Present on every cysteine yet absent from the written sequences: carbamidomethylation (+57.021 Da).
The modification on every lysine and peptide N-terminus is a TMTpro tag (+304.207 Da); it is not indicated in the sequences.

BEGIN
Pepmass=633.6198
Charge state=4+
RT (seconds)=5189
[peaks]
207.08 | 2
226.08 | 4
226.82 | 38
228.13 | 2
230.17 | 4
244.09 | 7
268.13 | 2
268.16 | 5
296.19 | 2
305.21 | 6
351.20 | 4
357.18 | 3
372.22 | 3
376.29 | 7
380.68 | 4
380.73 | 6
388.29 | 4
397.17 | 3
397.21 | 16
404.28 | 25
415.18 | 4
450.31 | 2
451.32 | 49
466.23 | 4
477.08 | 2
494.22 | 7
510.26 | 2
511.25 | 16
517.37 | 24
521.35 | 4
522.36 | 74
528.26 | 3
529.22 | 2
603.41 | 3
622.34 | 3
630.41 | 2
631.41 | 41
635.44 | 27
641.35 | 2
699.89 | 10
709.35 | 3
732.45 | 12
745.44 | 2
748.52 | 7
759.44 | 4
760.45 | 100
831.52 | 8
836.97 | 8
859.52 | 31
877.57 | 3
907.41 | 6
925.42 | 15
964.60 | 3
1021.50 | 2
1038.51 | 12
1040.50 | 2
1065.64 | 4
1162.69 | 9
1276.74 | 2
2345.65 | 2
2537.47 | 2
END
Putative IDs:
1. VLNEVPGLENPTSELLAK: firm
Modified residues: only the fixed ones
Theoretical neutral mass: 2530.4503 Da
Precursor error: -0.1 ppm
Explained intensity: 76%
Bonds covered: 14 of 17
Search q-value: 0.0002
Species: Bdellovibrio bacteriovorus
Matched peaks:
- y1, 451.32
- y2, 522.36
- y3, 635.44
- y4, 748.52
- y5, 877.57
- y6, 964.60
- y7, 1065.64
- y8, 1162.69
- y9, 1276.74
- y13^2+, 836.97
- b1, 404.28
- b2, 517.37
- b3, 631.41
- b4, 760.45
- b5, 859.52
- a1, 376.29
- a3, 603.41
- a4, 732.45
- a5, 831.52
- int. NE-H2O, 226.08
- int. LN, 228.13
- int. NE, 244.09
- int. PGL, 268.16
- int. LNE, 357.18
- int. PGLE, 397.21
- int. PTSE, 415.18
- int. PGLEN, 511.25
- int. PTSEL, 528.26
- int. PTSELL, 641.35
- tag ion, 305.21

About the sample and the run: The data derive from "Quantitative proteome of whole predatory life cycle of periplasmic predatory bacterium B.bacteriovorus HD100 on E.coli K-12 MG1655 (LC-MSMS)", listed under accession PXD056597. This one is from Bdellovibrio bacteriovorus HD100. Conditions of this sample: strain: HD100 and K-12 MG1655; material: cell pellet; genotype: wild type; medium: Ca/HEPES buffer. Protein digestion was performed with trypsin. Source instrument: Orbitrap Fusion Lumos.